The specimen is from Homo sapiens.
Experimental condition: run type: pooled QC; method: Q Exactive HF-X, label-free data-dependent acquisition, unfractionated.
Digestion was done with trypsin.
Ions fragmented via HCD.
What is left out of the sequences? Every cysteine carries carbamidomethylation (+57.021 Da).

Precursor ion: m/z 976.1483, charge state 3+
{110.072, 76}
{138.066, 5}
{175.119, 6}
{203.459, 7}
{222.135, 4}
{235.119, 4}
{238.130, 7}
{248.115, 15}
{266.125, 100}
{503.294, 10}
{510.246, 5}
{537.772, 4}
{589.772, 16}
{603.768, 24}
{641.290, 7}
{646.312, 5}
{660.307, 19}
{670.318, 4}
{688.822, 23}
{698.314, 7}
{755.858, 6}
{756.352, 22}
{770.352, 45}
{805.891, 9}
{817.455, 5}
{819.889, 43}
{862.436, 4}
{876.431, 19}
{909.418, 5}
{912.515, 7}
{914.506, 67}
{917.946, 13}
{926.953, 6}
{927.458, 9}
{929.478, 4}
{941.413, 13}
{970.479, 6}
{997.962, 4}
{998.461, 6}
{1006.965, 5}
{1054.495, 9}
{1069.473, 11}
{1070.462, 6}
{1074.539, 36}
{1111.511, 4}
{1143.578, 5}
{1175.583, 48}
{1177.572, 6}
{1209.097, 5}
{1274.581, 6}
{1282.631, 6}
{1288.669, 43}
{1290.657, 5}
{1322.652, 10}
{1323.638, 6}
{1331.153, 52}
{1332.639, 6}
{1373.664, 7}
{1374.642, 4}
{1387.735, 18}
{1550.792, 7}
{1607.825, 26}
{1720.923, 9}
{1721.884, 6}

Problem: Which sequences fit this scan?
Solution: AGHPFMWNQHLGYVLTCPSNLGTGLR, probability 99%

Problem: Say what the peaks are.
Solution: [(266.13, "b3"), (110.07, "Imm-H"), (914.51, "y9"), (1331.15, "y23(2+)"), (1175.58, "y11"), (770.35, "b13(2+)"), (1288.67, "y12"), (819.89, "b14(2+)"), (1074.54, "y10"), (1607.83, "y15"), (603.77, "b10(2+)"), (688.82, "b12(2+)"), (876.43, "b15(2+)"), (660.31, "b11(2+)"), (1387.74, "y13"), (248.12, "b3-H2O"), (917.95, "b16-H2O(2+)"), (941.41, "b8"), (1069.47, "b9"), (1322.65, "y23-NH3(2+)"), (503.29, "y5"), (1720.92, "y16"), (927.46, "b16(2+) isotope"), (238.13, "a3"), (641.29, "b6"), (1550.79, "y14"), (998.46, "b17-NH3(2+)"), (970.48, "precursor-NH3(3+)"), (1282.63, "y22(2+)"), (926.95, "b16(2+)"), (175.12, "y1"), (1006.97, "b17(2+)"), (1143.58, "y20(2+)"), (1209.10, "y21(2+)"), (510.25, "b5"), (817.46, "y8"), (537.77, "y10(2+)"), (997.96, "b17-H2O(2+)"), (235.12, "int. HP"), (929.48, "y17(2+)")]

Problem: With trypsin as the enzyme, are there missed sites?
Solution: It has none.

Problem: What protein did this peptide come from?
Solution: Creatine kinase M-type (CKM, P06732), residues 267 to 292.

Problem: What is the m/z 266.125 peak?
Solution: The peak at m/z 266.125 is the ion b3, which here means the first 3 residues (AGH), charge 1+.

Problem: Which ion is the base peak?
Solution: The signal at m/z 266.125 is annotated b3: the first 3 residues (AGH), charge 1+.